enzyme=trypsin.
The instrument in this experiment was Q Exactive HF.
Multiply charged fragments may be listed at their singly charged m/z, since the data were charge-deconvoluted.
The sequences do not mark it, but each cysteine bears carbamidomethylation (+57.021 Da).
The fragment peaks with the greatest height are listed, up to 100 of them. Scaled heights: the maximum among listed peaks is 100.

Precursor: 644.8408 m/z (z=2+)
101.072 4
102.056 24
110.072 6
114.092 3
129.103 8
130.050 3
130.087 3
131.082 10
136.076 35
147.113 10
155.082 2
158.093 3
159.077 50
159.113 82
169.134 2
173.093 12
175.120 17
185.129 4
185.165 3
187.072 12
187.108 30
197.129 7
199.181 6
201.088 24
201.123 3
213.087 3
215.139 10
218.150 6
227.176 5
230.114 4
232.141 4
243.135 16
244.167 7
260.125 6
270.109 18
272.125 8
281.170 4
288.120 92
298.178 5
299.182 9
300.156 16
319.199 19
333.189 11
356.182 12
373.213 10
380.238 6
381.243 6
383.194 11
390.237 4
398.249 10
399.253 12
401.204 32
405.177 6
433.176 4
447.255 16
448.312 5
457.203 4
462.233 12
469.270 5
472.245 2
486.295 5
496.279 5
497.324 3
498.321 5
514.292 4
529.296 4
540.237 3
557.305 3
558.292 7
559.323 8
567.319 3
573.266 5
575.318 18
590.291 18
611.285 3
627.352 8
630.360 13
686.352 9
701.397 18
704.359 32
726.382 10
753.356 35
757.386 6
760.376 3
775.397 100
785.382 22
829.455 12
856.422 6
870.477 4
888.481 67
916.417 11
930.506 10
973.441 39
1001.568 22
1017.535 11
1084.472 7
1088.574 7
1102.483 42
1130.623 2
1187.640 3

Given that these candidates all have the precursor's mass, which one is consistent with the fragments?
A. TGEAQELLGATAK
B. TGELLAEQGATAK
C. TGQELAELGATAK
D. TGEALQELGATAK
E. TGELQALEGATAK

B, namely TGELLAEQGATAK. b and y ions matched: 10 for A, 15 for B, 8 for C, 11 for D and 12 for E.

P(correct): 99%
Matched peaks: y1 (147.11); y2 (218.15); y3 (319.20); y4 (390.24); y5 (447.26); y6 (575.32); y7 (704.36); y8 (775.40); y9 (888.48); y10 (1001.57); y12 (1187.64); b2 (159.08); b3 (288.12); b4 (401.20); b5 (514.29); y1-H2O (129.10); y1-NH3 (130.09); y2-NH3 (201.12); y4-NH3 (373.21); y6-H2O (557.31); y6-NH3 (558.29); y7-H2O (686.35); y8-H2O (757.39); y9-H2O (870.48); b3-H2O (270.11); b4-H2O (383.19); b5-H2O (496.28); b6-H2O (567.32); a2 (131.08); a3 (260.13); a5 (486.30); int. AT-H2O (155.08); int. AT (173.09); int. LA (185.13); int. GE (187.07); int. LL-CO (199.18); int. AE (201.09); int. EL-CO (215.14); int. LL (227.18); int. GAT (230.11); int. EL (243.14); int. GEL (300.16); imm Q (101.07); imm E (102.06)